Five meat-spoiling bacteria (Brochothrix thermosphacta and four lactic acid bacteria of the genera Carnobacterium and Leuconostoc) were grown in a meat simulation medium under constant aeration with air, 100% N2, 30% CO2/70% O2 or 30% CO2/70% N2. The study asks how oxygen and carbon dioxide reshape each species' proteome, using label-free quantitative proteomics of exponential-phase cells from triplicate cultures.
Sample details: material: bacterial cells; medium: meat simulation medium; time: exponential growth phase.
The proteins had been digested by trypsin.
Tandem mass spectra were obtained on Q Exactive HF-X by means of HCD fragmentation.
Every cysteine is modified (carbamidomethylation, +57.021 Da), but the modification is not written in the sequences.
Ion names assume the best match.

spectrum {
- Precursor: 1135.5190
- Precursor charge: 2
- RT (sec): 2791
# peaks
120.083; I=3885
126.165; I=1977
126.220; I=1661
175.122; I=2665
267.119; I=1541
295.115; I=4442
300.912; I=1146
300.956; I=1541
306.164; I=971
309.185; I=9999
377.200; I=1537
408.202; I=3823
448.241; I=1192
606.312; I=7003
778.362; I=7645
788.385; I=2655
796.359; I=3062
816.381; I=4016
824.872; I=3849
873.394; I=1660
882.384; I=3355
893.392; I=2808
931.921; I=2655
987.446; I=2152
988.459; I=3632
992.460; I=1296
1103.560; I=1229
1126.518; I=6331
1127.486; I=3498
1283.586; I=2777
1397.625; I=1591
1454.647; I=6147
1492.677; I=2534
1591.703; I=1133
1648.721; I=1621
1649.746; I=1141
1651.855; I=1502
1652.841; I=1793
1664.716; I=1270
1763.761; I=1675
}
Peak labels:
175.12	y1
306.16	y2
377.20	y3
448.24	y4
606.31	y6
778.36	y8
893.39	y9
992.46	y10
1283.59	y13
1397.63	y14
1454.65	y15
1591.70	y16
796.36	y16^2+
1648.72	y17
824.87	y17^2+
1763.76	y18
882.38	y18^2+
931.92	y19^2+
988.46	y20^2+
295.12	b2
408.20	b3
816.38	b7
873.39	b8
987.45	b9
1492.68	b14
1664.72	b16
267.12	a2
788.39	a7
1126.52	p-H2O^2+
120.08	immonium F
Leading candidate: YMLVDGHGNFGSVDGDSAAAMR, 0.99
Modifications: none
Formula: C95H144N28O33S2
Calculated mass: 2268.9892 Da
Explained intensity: 78%
Bonds covered: 16 of 21
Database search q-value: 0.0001
Species: Brochothrix thermosphacta
Residues the ladder does not order: Y1-M2, F10-S12, G15-D16, S17-A18